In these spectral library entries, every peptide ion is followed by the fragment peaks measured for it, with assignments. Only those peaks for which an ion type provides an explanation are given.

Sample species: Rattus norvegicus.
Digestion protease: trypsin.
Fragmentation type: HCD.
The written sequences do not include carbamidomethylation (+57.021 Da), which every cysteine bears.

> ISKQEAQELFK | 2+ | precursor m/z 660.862
120.081	22	imm. F
129.102	22	y1-H2O
147.113	44	y1
294.181	59	y2
407.266	28	y3
536.308	29	y4
595.309	14	y10-H2O++
651.857	21	precursor-H2O++
664.366	65	y5
1190.612	27	y10-NH3
1207.633	100	y10
Probability: 99%